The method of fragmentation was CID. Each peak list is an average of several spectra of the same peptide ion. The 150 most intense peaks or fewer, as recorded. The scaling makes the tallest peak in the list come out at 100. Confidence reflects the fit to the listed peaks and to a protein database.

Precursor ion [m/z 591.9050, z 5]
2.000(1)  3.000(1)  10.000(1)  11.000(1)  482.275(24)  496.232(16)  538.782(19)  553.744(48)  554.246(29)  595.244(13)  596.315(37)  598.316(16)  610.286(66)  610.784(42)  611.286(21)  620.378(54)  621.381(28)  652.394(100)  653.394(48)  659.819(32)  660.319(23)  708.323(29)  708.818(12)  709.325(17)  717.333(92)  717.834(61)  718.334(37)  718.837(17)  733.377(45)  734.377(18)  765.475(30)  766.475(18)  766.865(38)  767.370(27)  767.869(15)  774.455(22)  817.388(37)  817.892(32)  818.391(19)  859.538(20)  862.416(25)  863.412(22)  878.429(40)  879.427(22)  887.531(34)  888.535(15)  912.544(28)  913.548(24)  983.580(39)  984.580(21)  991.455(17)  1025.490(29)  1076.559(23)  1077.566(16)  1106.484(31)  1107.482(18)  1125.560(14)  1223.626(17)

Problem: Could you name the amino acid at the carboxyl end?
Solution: R, arginine.

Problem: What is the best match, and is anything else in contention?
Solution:
  VVGILEGHGVDFVTVDVLDEEHNHGLR, 99%

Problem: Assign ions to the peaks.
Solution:
482.275	y4
496.232	y8++
538.782	b11++
553.744	y9++
554.246	y9++ isotope
596.315	y5
610.286	y10++
610.784	y10++ isotope
611.286	y10++ 2nd isotope
659.819	y11++
660.319	y11++ isotope
708.323	y12-H2O++
708.818	y12-H2O++ isotope
709.325	y12-H2O++ 2nd isotope
717.333	y12++
717.834	y12++ isotope
718.334	y12++ 2nd isotope
718.837	y12++ 3rd isotope
733.377	y6
734.377	y6 isotope
766.865	y13++
767.370	y13++ isotope
767.869	y13++ 2nd isotope
817.388	y14++
817.892	y14++ isotope
818.391	y14++ 2nd isotope
862.416	y7
863.412	y7 isotope
991.455	y8
1076.559	b11
1077.566	b11 isotope
1106.484	y9
1107.482	y9 isotope
1223.626	b12

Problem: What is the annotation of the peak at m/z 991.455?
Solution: The peak at m/z 991.455 comes from y8, that is, the last 8 residues (EEHNHGLR), charge 1+.

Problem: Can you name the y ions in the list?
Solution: y4, y5, y6, y7, y8, y9, y10, y11, y12, y13 and y14.